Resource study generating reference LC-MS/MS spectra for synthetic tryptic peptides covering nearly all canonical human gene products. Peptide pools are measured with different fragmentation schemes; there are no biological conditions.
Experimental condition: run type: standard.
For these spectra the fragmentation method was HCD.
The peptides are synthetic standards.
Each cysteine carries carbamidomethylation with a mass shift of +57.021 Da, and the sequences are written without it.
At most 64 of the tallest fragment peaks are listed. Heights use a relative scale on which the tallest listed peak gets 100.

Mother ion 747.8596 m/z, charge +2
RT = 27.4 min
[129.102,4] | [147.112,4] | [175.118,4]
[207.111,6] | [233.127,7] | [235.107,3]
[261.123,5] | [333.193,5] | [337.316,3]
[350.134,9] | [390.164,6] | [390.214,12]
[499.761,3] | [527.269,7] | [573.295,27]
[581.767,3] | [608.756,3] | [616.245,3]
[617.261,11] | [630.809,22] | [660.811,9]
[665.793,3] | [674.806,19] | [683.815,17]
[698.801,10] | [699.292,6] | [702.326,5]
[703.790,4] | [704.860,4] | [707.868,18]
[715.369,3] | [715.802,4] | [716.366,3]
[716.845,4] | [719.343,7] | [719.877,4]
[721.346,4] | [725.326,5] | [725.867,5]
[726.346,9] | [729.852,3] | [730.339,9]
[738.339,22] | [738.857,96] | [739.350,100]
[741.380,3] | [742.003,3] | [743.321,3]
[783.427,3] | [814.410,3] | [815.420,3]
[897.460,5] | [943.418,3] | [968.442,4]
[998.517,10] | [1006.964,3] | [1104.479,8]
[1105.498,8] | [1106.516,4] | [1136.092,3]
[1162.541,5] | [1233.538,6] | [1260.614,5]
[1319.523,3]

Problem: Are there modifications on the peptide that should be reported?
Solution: Modifications to report: none.

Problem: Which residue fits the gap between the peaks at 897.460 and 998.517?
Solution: Peak-to-peak difference 101.057; matches threonine (T), residue mass 101.048.

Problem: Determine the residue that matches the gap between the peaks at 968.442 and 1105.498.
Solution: The distance between the peaks is 137.056, which fits the residue mass of histidine (H), 137.059.

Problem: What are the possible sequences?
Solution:
- SFDFTNKQHGWK | 99%

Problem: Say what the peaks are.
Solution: {"147.112": "y1", "333.193": "y2", "390.214": "y3", "527.269": "y4", "783.427": "y6", "897.460": "y7", "998.517": "y8", "499.761": "y8 2+", "573.295": "y9 2+", "1260.614": "y10", "630.809": "y10 2+", "235.107": "b2", "350.134": "b3", "968.442": "b8", "1105.498": "b9", "1162.541": "b10", "581.767": "b10 2+", "674.806": "b11 2+", "129.102": "y1-H2O", "665.793": "b11-H2O 2+", "207.111": "a2", "738.857": "p-H2O 2+", "739.350": "p-NH3 2+"}

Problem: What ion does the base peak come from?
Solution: m/z 739.350 is assigned as p-NH3 2+, that is, the whole peptide after loss of ammonia.

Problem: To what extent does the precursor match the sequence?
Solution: The computed m/z is 747.8599; the error is therefore -0.3 ppm.

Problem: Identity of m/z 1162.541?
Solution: Peak m/z 1162.541 -> b10: the first 10 residues (SFDFTNKQHG), charge 1+.